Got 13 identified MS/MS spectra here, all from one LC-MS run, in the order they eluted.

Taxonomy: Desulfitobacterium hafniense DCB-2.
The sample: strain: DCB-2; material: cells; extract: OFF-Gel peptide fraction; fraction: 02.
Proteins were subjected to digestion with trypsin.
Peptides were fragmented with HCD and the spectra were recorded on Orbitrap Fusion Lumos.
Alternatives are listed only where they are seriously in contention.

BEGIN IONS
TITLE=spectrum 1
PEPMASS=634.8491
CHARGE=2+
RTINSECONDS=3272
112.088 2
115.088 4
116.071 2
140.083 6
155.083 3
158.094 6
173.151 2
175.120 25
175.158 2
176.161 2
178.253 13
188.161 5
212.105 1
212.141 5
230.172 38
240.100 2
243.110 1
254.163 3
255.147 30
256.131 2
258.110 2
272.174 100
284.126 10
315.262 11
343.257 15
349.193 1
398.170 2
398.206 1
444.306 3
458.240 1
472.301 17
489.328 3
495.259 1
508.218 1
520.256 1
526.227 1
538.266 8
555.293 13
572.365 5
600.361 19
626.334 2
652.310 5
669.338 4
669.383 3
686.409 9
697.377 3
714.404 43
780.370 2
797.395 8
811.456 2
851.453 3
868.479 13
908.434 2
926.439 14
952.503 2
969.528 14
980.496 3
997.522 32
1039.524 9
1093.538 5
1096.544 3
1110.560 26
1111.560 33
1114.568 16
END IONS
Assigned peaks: 175.120 (y1) | 272.174 (y2) | 458.240 (y4) | 555.293 (y5) | 669.338 (y6) | 797.395 (y7) | 926.439 (y8) | 343.257 (b1) | 472.301 (b2) | 600.361 (b3) | 714.404 (b4) | 811.456 (b5) | 868.479 (b6) | 997.522 (b7) | 158.094 (y1-NH3) | 254.163 (y2-H2O) | 255.147 (y2-NH3) | 538.266 (y5-NH3) | 652.310 (y6-NH3) | 780.370 (y7-NH3) | 908.434 (y8-H2O) | 697.377 (b4-NH3) | 851.453 (b6-NH3) | 980.496 (b7-NH3) | 315.262 (a1) | 444.306 (a2) | 572.365 (a3) | 686.409 (a4) | 969.528 (a7) | 626.334 (precursor-NH3++) | 155.083 (internal PG) | 212.105 (internal NP) | 240.100 (internal EQ-H2O) | 243.110 (internal QN) | 258.110 (internal EQ) | 284.126 (internal PGE) | 398.170 (internal NPGE) | 112.088 (immonium R-NH3) | 230.172 (whole tag)
ID: [TMT6plex]-IEQNPGEPR (high)
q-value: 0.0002
From protein: Stage 0 sporulation protein A homolog (Dhaf_4626, B8FXM6)
Residues: 209-217
Organism: Desulfitobacterium hafniense

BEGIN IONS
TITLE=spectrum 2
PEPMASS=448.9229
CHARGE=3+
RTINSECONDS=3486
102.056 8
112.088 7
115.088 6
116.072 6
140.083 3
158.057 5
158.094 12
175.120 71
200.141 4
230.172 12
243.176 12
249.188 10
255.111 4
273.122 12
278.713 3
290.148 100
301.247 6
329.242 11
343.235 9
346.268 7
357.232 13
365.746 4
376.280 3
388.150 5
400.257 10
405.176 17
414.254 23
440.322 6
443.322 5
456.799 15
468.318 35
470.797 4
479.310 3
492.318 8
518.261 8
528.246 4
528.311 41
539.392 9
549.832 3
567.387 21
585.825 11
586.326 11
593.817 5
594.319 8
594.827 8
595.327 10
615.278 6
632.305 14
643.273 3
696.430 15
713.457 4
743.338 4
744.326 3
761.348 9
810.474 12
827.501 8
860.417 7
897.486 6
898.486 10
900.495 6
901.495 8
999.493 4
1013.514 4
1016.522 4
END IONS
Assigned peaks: 175.120 (y1) | 290.148 (y2) | 405.176 (y3) | 518.261 (y4) | 632.305 (y5) | 761.348 (y6) | 860.417 (y7) | 1016.522 (y8) | 329.242 (b1) | 243.176 (b2++) | 713.457 (b4) | 357.232 (b4++) | 827.501 (b5) | 414.254 (b5++) | 470.797 (b6++) | 528.311 (b7++) | 585.825 (b8++) | 158.094 (y1-NH3) | 273.122 (y2-NH3) | 388.150 (y3-NH3) | 615.278 (y5-NH3) | 743.338 (y6-H2O) | 744.326 (y6-NH3) | 999.493 (y8-NH3) | 468.318 (b2-NH3) | 567.387 (b3-NH3) | 696.430 (b4-NH3) | 810.474 (b5-NH3) | 301.247 (a1) | 102.056 (immonium E) | 112.088 (immonium R-NH3) | 230.172 (whole tag) | 586.326 (b8++ iso1)
ID: [TMT6plex]-VRVENIDDR (high)
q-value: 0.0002
From protein: Alpha-1,4 glucan phosphorylase (Dhaf_3199, B8G1G6)
Residues: 188-196
Organism: Desulfitobacterium hafniense

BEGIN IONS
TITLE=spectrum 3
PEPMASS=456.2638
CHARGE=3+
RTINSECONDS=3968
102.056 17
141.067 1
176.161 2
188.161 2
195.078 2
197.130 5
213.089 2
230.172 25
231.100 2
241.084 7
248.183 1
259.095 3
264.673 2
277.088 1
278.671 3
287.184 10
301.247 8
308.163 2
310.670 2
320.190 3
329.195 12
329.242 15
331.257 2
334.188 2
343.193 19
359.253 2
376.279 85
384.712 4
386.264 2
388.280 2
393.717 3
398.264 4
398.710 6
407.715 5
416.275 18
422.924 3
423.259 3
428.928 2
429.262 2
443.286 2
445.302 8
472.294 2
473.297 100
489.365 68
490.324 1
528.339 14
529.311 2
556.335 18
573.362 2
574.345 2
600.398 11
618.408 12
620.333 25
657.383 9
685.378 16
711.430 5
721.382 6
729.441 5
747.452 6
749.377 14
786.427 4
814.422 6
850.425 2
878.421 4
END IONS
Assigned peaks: 376.279 (y1) | 489.365 (y2) | 618.408 (y3) | 747.452 (y4) | 329.242 (b1) | 416.275 (b2) | 473.297 (b3) | 620.333 (b4) | 749.377 (b5) | 878.421 (b6) | 359.253 (y1-NH3) | 600.398 (y3-H2O) | 729.441 (y4-H2O) | 398.264 (b2-H2O) | 556.335 (b4-CH4SO) | 685.378 (b5-CH4SO) | 814.422 (b6-CH4SO) | 301.247 (a1) | 388.280 (a2) | 445.302 (a3) | 721.382 (a5) | 850.425 (a6) | 231.100 (internal EE-CO) | 241.084 (internal EE-H2O) | 259.095 (internal EE) | 277.088 (internal M[Oxidation]E) | 102.056 (immonium E) | 230.172 (whole tag)
ID: [TMT6plex]-VSGM[Oxidation]EELK[TMT6plex] (high)
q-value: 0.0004
From protein: Trigger factor domain protein (Dhaf_0732, B8FW10)
Residues: 149-156
Organism: Desulfitobacterium hafniense

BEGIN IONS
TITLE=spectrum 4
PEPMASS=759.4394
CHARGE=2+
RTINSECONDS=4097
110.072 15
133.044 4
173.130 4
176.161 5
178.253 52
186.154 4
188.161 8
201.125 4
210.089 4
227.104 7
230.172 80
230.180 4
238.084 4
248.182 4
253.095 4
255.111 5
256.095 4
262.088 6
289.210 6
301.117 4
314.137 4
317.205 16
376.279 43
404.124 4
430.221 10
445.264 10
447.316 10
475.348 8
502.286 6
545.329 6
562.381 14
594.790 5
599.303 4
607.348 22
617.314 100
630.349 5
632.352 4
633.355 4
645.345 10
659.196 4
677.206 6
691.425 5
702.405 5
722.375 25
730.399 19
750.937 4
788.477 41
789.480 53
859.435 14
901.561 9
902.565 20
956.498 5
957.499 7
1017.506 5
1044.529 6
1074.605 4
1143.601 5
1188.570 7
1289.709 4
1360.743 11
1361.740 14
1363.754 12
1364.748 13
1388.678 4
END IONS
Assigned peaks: 376.279 (y1) | 475.348 (y2) | 562.381 (y3) | 691.425 (y4) | 788.477 (y5) | 901.561 (y6) | 317.205 (b1) | 445.264 (b2) | 502.286 (b3) | 617.314 (b4) | 730.399 (b5) | 956.498 (b7) | 599.303 (b4-H2O) | 289.210 (a1) | 702.405 (a5) | 301.117 (internal QGD) | 314.137 (internal PES) | 230.172 (whole tag)
ID: [TMT6plex]-SQGDIPESVK[TMT6plex] (high)
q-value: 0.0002
From protein: Arsenite-activated ATPase ArsA (Dhaf_1189, B8G132)
Residues: 468-477
Organism: Desulfitobacterium hafniense

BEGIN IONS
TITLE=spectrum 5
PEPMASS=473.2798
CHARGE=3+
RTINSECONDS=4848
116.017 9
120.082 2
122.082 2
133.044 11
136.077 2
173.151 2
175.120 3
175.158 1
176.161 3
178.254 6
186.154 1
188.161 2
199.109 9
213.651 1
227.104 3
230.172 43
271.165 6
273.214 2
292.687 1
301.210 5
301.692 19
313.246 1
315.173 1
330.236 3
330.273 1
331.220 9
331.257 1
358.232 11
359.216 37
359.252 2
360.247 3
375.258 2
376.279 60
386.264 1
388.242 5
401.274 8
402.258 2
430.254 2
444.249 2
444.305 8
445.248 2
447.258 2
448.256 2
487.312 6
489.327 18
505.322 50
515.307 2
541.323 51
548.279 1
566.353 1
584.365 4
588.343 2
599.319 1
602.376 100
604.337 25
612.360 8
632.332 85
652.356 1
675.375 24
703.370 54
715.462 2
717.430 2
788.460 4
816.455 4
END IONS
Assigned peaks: 376.279 (y1) | 505.322 (y2) | 602.376 (y3) | 301.692 (y3++) | 715.462 (y4) | 358.232 (y4++) | 359.216 (b1) | 632.332 (b3) | 703.370 (b4) | 816.455 (b5) | 359.252 (y1-NH3) | 487.312 (y2-H2O) | 584.365 (y3-H2O) | 292.687 (y3-H2O++) | 331.220 (a1) | 444.305 (a2) | 604.337 (a3) | 675.375 (a4) | 788.460 (a5) | 199.109 (internal PE-CO) | 227.104 (internal PE) | 133.044 (immonium C(cam)) | 230.172 (whole tag)
ID: [TMT6plex]-ELC[Carbamidomethyl]ALPEK[TMT6plex] (high)
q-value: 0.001
From protein: Initiation-control protein YabA (Dhaf_0063, B8FY27)
Residues: 42-49
Organism: Desulfitobacterium hafniense

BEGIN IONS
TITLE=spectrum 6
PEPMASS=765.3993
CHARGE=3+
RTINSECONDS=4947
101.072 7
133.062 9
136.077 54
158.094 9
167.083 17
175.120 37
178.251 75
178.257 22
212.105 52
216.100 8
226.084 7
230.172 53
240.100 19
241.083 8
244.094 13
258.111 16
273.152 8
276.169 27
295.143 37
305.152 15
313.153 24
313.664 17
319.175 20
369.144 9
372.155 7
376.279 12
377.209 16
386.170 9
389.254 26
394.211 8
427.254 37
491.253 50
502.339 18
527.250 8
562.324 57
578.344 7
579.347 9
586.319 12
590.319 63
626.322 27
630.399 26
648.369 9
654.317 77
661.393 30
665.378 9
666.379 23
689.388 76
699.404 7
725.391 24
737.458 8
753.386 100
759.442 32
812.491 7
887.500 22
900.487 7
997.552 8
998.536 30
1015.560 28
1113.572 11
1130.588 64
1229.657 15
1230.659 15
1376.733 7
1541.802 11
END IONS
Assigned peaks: 175.120 (y1) | 276.169 (y2) | 389.254 (y3) | 502.339 (y4) | 630.399 (y5) | 759.442 (y6) | 887.500 (y7) | 1015.560 (y8) | 1130.588 (y9) | 1229.657 (y10) | 1541.802 (y13) | 377.209 (b1) | 491.253 (b2) | 654.317 (b3) | 753.386 (b4) | 158.094 (y1-NH3) | 997.552 (y8-H2O) | 998.536 (y8-NH3) | 1113.572 (y9-NH3) | 427.254 (b2-CH4SO) | 590.319 (b3-CH4SO) | 689.388 (b4-CH4SO) | 900.487 (b6-CH4SO) | 626.322 (a3) | 725.391 (a4) | 212.105 (internal PN) | 216.100 (internal NT) | 240.100 (internal QE-H2O) | 244.094 (internal DQ) | 258.111 (internal QE) | 295.143 (internal PNT-H2O) | 313.153 (internal PNT) | 372.155 (internal DQQ) | 386.170 (internal QQE) | 527.250 (internal PNTVD) | 101.072 (immonium Q) | 136.077 (immonium Y) | 230.172 (whole tag) | 1230.659 (y10 iso1)
ID: [TMT6plex]-M[Oxidation]NYVPNTVDQQEQILTR (high)
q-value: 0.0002
From protein: Probable glycine dehydrogenase (decarboxylating) subunit 1 (gcvPA, B8FT31)
Residues: 1-17
Organism: Desulfitobacterium hafniense

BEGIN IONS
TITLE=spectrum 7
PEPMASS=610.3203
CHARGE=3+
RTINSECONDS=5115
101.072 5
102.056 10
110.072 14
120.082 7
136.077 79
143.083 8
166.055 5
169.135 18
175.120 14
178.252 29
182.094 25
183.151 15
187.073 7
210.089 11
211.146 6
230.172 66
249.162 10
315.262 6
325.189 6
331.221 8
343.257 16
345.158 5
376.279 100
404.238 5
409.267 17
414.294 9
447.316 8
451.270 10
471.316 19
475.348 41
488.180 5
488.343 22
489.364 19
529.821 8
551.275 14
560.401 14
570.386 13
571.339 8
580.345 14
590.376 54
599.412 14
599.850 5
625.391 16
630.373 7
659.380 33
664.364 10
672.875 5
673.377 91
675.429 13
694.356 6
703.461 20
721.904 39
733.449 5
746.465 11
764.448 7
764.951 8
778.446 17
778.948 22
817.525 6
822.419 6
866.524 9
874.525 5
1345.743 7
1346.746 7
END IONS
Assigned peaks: 175.120 (y1) | 451.270 (y3) | 694.356 (y5) | 822.419 (y6) | 404.238 (b2) | 551.275 (b3) | 664.364 (b4) | 101.072 (immonium Q) | 102.056 (immonium E) | 136.077 (immonium Y) | 230.172 (whole tag)
ID: [TMT6plex]-SSM[Oxidation]LETLQQDYIR (fairly high)
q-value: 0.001
From protein: Binding-protein-dependent transport systems inner membrane component (Dhaf_0454, B8G1Z8)
Residues: 222-234
Organism: Desulfitobacterium hafniense

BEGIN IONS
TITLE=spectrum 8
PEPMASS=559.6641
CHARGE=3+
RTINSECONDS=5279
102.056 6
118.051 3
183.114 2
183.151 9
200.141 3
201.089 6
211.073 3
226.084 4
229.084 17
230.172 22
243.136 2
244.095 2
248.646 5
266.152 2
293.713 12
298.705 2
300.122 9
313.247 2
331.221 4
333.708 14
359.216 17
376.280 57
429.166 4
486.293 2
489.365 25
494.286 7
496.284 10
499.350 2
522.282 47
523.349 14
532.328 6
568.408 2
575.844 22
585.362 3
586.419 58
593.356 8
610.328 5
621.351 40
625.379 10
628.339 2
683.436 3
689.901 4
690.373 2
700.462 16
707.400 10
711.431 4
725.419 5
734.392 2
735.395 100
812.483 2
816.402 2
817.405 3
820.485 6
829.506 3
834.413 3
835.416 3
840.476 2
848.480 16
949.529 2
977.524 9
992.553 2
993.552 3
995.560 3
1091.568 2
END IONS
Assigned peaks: 376.280 (y1) | 489.365 (y2) | 586.419 (y3) | 293.713 (y3++) | 700.462 (y4) | 829.506 (y5) | 359.216 (b1) | 522.282 (b2) | 621.351 (b3) | 735.395 (b4) | 848.480 (b5) | 977.524 (b6) | 1091.568 (b7) | 568.408 (y3-H2O) | 683.436 (y4-NH3) | 812.483 (y5-NH3) | 331.221 (a1) | 494.286 (a2) | 593.356 (a3) | 707.400 (a4) | 820.485 (a5) | 949.529 (a6) | 226.084 (internal EN-H2O) | 243.136 (internal IE) | 244.095 (internal EN) | 102.056 (immonium E) | 230.172 (whole tag)
ID: [TMT6plex]-EYVNIENPIK[TMT6plex] (high)
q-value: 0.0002
From protein: 2-isopropylmalate synthase (leuA, Q24PE3)
Residues: 435-444
Organism: Desulfitobacterium hafniense

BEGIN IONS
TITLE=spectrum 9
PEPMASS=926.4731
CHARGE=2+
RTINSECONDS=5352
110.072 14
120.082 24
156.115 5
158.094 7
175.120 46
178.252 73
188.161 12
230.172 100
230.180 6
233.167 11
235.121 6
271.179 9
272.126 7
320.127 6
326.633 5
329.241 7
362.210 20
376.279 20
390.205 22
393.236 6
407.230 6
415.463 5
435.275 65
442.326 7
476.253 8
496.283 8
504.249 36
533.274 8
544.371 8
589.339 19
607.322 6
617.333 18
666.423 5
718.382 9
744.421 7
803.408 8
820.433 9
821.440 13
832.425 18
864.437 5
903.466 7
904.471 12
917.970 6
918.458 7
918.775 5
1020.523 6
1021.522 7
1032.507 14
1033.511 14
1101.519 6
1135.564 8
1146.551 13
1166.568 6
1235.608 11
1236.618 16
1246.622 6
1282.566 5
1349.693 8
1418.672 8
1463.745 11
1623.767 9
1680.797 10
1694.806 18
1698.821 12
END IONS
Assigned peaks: 175.120 (y1) | 435.275 (y3) | 607.322 (y5) | 820.433 (y7) | 1020.523 (y9) | 1235.608 (y11) | 390.205 (b1) | 504.249 (b2) | 617.333 (b3) | 718.382 (b4) | 832.425 (b5) | 903.466 (b6) | 1032.507 (b7) | 1146.551 (b8) | 158.094 (y1-NH3) | 271.179 (y2-NH3) | 533.274 (y4-NH3) | 803.408 (y7-NH3) | 362.210 (a1) | 476.253 (a2) | 589.339 (a3) | 272.126 (internal VGD) | 320.127 (internal GDF) | 120.082 (immonium F) | 230.172 (whole tag) | 1021.522 (y9 iso1) | 1033.511 (b7 iso1) | 1236.618 (y11 iso1)
ID: [TMT6plex]-C[Carbamidomethyl]NLTNAENVGDFIR (high)
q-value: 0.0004
From protein: HI0933 family protein (Dhaf_3399, B8FPI5)
Residues: 50-63
Organism: Desulfitobacterium hafniense

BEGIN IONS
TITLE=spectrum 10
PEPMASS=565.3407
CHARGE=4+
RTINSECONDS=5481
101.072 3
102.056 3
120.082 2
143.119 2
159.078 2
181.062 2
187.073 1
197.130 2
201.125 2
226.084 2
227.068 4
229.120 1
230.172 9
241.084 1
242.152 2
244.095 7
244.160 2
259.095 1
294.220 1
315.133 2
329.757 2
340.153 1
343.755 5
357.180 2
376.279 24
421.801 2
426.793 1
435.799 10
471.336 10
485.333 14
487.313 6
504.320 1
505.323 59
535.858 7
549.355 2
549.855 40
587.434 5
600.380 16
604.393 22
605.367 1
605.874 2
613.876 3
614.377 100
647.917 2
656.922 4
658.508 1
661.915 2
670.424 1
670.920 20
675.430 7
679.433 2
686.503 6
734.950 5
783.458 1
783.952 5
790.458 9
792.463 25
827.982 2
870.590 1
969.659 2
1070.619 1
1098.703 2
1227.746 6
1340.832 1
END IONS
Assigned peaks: 376.279 (y1) | 505.323 (y2) | 604.393 (y3) | 675.430 (y4) | 790.458 (y5) | 587.434 (b1) | 294.220 (b1++) | 686.503 (b2) | 343.755 (b2++) | 870.590 (b4) | 435.799 (b4++) | 969.659 (b5) | 485.333 (b5++) | 1098.703 (b6) | 549.855 (b6++) | 1227.746 (b7) | 614.377 (b7++) | 1340.832 (b8) | 670.920 (b8++) | 734.950 (b9++) | 792.463 (b10++) | 827.982 (b11++) | 487.313 (y2-H2O) | 244.160 (y2-H2O++) | 426.793 (b4-H2O++) | 605.367 (b7-H2O++) | 661.915 (b8-H2O++) | 783.458 (b10-H2O++) | 783.952 (b10-NH3++) | 658.508 (a2) | 159.078 (internal DA-CO) | 187.073 (internal DA) | 197.130 (internal VP) | 201.125 (internal VE-CO) | 229.120 (internal VE) | 241.084 (internal EE-H2O) | 242.152 (internal IQ) | 244.095 (internal QD) | 259.095 (internal EE) | 315.133 (internal QDA) | 357.180 (internal IQD) | 101.072 (immonium Q) | 102.056 (immonium E) | 230.172 (whole tag) | 605.874 (b7-H2O++ iso1)
ID: [TMT6plex]-K[TMT6plex]VPSVEEIQDAVEK[TMT6plex] (high)
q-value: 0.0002
From protein: Anaerobic ribonucleoside-triphosphate reductase (Dhaf_0351, B8G1P5)
Residues: 57-70
Organism: Desulfitobacterium hafniense

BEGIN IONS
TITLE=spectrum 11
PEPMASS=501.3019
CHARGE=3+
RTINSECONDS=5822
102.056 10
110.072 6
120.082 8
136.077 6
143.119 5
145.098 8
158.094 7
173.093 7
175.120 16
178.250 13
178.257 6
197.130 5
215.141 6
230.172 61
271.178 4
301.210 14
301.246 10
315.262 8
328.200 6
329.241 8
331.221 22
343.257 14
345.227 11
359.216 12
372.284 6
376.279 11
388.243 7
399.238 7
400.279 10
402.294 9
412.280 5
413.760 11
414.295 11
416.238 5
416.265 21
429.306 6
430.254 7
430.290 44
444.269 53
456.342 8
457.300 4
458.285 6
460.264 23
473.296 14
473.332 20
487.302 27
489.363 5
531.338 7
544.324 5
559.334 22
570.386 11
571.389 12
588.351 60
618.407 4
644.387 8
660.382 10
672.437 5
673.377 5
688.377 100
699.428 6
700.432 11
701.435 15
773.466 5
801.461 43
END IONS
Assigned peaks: 175.120 (y1) | 345.227 (y3) | 416.265 (y4) | 487.302 (y5) | 588.351 (y6) | 701.435 (y7) | 359.216 (b1) | 460.264 (b2) | 559.334 (b3) | 688.377 (b4) | 801.461 (b5) | 158.094 (y1-NH3) | 271.178 (y2-NH3) | 328.200 (y3-NH3) | 399.238 (y4-NH3) | 331.221 (a1) | 531.338 (a3) | 660.382 (a4) | 773.466 (a5) | 145.098 (internal TA-CO) | 173.093 (internal TA) | 197.130 (internal IT-H2O) | 215.141 (internal IT) | 102.056 (immonium E) | 230.172 (whole tag)
ID: [TMT6plex]-ETVELITAAGLR (high)
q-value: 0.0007
From protein: Cobalamin B12-binding domain protein (Dhaf_1605, B8FPC9)
Residues: 160-171
Organism: Desulfitobacterium hafniense

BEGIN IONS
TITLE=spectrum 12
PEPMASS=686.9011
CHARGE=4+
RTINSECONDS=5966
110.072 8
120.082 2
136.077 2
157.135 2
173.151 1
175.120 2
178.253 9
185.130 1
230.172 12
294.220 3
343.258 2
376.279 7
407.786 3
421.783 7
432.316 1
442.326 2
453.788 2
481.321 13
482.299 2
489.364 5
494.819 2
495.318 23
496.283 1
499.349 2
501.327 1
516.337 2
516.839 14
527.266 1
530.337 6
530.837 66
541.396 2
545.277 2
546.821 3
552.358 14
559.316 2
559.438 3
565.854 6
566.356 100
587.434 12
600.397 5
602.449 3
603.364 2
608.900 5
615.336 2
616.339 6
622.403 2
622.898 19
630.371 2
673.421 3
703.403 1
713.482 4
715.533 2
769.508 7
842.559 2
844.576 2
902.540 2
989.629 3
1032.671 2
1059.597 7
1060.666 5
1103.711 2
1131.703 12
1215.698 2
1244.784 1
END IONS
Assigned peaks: 376.279 (y1) | 489.364 (y2) | 602.449 (y3) | 715.533 (y4) | 844.576 (y5) | 343.258 (b1) | 442.326 (b2) | 541.396 (b3) | 769.508 (b5) | 453.788 (b6++) | 482.299 (b7++) | 546.821 (b8++) | 603.364 (b9++) | 703.403 (b11++) | 110.072 (immonium H) | 230.172 (whole tag)
ID: [TMT6plex]-IVVLDHGELAEAGTHEELLLK[TMT6plex] (fairly high)
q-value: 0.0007
From protein: ABC transporter related (Dhaf_0340, B8G1N4)
Residues: 542-562
Organism: Desulfitobacterium hafniense

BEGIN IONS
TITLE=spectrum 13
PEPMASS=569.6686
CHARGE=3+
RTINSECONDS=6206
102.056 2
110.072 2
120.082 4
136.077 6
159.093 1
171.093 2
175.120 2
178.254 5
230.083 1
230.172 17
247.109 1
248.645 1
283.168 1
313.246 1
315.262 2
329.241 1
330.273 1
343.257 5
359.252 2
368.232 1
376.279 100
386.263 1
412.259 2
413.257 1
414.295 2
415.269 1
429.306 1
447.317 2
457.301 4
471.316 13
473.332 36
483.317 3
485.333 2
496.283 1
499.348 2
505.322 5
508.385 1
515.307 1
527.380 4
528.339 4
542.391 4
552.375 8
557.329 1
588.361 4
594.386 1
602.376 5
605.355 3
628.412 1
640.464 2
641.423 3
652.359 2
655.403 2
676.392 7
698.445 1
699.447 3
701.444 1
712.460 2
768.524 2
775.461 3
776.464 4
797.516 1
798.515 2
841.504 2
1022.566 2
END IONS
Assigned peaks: 376.279 (y1) | 505.322 (y2) | 652.359 (y3) | 343.257 (b1) | 457.301 (b2) | 528.339 (b3) | 641.423 (b4) | 712.460 (b5) | 841.504 (b6) | 359.252 (y1-NH3) | 588.361 (y3-CH4SO) | 701.444 (y4-CH4SO) | 315.262 (a1) | 429.306 (a2) | 102.056 (immonium E) | 230.172 (whole tag)
ID: [TMT6plex]-LNAIAETLM[Oxidation]EK[TMT6plex] (high)
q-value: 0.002
From protein: ATP-dependent zinc metalloprotease FtsH (ftsH, Q251Q2)
Residues: 574-584
Organism: Desulfitobacterium hafniense